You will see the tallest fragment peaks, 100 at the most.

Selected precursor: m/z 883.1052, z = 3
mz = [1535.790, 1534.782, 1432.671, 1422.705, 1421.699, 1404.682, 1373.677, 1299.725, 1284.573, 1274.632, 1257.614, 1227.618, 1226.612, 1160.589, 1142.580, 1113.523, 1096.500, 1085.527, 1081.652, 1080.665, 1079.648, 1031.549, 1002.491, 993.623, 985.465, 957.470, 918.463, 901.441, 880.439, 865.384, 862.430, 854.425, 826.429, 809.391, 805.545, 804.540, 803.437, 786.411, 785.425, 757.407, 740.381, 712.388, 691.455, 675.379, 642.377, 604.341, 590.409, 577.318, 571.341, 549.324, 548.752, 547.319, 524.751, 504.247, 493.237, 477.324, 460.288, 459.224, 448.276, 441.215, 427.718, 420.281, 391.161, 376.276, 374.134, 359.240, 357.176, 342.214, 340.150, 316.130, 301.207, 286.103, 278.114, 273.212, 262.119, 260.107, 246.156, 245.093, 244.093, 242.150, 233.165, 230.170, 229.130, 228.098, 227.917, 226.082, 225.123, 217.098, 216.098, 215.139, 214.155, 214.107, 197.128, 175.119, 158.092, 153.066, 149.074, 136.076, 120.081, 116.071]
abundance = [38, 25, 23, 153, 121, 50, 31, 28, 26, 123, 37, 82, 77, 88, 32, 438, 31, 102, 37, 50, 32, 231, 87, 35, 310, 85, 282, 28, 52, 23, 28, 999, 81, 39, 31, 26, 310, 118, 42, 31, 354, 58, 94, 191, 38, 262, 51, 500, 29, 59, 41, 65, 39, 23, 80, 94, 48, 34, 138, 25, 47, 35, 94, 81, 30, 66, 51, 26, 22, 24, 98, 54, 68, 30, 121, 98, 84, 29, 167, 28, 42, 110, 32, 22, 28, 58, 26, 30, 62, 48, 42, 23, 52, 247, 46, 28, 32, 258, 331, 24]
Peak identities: immonium F 120.081, immonium Y 136.076, y1-17 158.092, y1 175.119, internal-TL-18 197.128, internal-QI-28 214.155, internal-TL 215.139, internal-AGS 216.098, internal-NE-18 226.082, y2-17 229.130, cleaved tag 230.170, internal-QI 242.150, internal-NE 244.093, y2 246.156, internal-MQ 260.107, internal-FN 262.119, a1 273.212, internal-YN 278.114, b1 301.207, y3-17 342.214, internal-NEL 357.176, y3 359.240, internal-FNE 391.161, a2 420.281, b2 448.276, y4 460.288, internal-IFNE 504.247, y5 547.319, a3 549.324, b3 577.318, y6 604.341, y7 675.379, a4 712.388, b4 740.381, y8-18 785.425, y8-17 786.411, y8 803.437, a5 826.429, b5 854.425, y9-17 901.441, y9 918.463, a6 957.470, b6 985.465, y10 1031.549, a7 1085.527, b7-17 1096.500, b7 1113.523, y11-18 1142.580, y11 1160.589, b8 1226.612, b8 13C 1227.618, y12-17 1257.614, y12 1274.632, b9 1373.677, y13-17 1404.682, y13 1421.699, y13 13C 1422.705, y14 1534.782, y14 13C 1535.790
Candidate peptides:
* [+229.1629]-AFEYNMQIFNELDQAGSTLAR - 99%
Mods: a TMT 6/10/11-plex tag on the N-terminus; Formula: C114[13C]4H180N29[15N]O37S; Calculated monoisotopic mass: 2646.2951 Da; Cleavages seen: 20 of 20; Protein: Heme oxygenase 2 (HMOX2, P30519); Residues the ladder does not order: none

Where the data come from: Derived from Homo sapiens. The protein sample was treated with trypsin for digestion. The technique used to fragment the peptides was HCD.